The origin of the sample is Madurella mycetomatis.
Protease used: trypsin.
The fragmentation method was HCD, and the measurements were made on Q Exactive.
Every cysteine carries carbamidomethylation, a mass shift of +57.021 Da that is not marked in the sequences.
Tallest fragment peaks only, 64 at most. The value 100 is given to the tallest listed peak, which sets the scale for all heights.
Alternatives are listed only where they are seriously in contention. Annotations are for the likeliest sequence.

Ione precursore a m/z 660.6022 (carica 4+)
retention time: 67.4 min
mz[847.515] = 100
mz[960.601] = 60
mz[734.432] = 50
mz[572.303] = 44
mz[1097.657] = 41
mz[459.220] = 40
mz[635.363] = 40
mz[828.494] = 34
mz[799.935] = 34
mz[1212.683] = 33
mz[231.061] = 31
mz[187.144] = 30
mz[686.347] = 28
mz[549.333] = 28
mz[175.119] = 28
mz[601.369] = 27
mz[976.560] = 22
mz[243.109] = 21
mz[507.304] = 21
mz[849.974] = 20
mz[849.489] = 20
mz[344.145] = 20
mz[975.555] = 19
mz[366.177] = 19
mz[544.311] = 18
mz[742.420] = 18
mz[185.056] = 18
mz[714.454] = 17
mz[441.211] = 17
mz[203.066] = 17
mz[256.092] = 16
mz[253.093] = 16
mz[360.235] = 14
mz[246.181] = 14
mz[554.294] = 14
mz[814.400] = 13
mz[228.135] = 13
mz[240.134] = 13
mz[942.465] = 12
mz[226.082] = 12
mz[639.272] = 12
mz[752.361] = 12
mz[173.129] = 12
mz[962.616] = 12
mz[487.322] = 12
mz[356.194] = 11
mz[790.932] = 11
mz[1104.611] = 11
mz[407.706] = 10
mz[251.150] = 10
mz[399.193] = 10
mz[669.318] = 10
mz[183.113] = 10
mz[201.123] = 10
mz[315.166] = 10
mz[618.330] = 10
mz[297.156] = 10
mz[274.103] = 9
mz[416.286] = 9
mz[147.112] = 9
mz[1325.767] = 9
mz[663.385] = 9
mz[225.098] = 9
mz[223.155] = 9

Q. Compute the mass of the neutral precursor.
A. M = (m/z − 1.00728) × 4 = 2638.380 Da.

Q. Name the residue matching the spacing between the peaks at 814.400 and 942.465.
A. Measured gap 128.065 versus residue mass 128.059: a match to glutamine (Q).

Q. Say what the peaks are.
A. 173.129 is internal SI-CO | 175.119 is y1+ | 183.113 is internal SI-H2O | 185.056 is internal DS-H2O | 201.123 is internal SI | 203.066 is internal DS | 223.155 is internal HL-CO | 225.098 is internal DH-CO | 228.135 is internal IN | 240.134 is b2-H2O+ | 243.109 is internal NQ | 251.150 is internal HL | 253.093 is internal DH | 256.092 is internal DSA-H2O | 274.103 is internal DSA | 297.156 is b3-H2O+ | 315.166 is b3+ | 356.194 is internal INQ | 360.235 is y3+ | 366.177 is internal LDH | 399.193 is b8-NH3++ | 407.706 is b8++ | 441.211 is b5-H2O+ | 459.220 is b5+ | 507.304 is y4+ | 544.311 is a6+ | 549.333 is y9++ | 554.294 is b6-H2O+ | 572.303 is b6+ | 618.330 is y5-NH3+ | 635.363 is y5+ | 663.385 is y11++ | 669.318 is b7-NH3+ | 686.347 is b7+ | 734.432 is y6+ | 742.420 is y13++ | 790.932 is y14-H2O++ | 799.935 is y14++ | 814.400 is b8+ | 847.515 is y7+ | 942.465 is b9+ | 960.601 is y8+ | 1097.657 is y9+ | 1212.683 is y10+ | 1325.767 is y11+

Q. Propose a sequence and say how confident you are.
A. KEGGSINQQVDSALDHLLVQFGKR (secure)
Looks chimeric with: DDLFNINAGIVK (2+, m/z 659.86): 147.112 is y1+ | 231.061 is b2+ | 246.181 is y2+ | 344.145 is b3+ | 416.286 is y4+ | 487.322 is y5+ | 601.369 is y6+ | 714.454 is y7+ | 828.494 is y8+ | 975.555 is y9+